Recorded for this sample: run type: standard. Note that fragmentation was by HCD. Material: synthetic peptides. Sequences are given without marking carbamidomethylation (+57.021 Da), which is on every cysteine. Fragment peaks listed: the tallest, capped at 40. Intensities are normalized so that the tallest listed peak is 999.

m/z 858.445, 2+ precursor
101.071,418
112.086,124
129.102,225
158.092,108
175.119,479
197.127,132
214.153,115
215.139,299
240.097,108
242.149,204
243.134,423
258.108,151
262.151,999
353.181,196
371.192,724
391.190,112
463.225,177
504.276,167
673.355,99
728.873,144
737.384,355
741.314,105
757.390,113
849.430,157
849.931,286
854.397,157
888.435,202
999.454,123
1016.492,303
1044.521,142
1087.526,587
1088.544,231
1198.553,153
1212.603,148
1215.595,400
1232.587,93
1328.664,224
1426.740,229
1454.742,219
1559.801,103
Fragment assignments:
mz,ion
262.151,y2
371.192,b3
1087.526,y9-NH3
175.119,y1
243.134,b2
101.071,imm Q
1215.595,y10-NH3
737.384,y12++
1016.492,y8-NH3
215.139,a2
849.931,precursor-NH3++
1426.740,a12
1328.664,y11-NH3
1454.742,b12
242.149,internal QL
888.435,y7-NH3
353.181,b3-H2O
504.276,y4
258.108,internal EQ
728.873,y12-NH3++
112.086,imm R-NH3
214.153,internal QL-CO
757.390,y6-NH3
391.190,y3
158.092,y1-NH3
240.097,internal EQ-H2O
673.355,y11++
First choice: LEQLQAQMNRLESR, 90%
Modified residues: none
Elemental formula: C70H122N24O24S
Cleavages seen: 6 of 13
Observed mass: 1714.875 Da
Order not fixed by the main ion series: L1-E2, L4-R10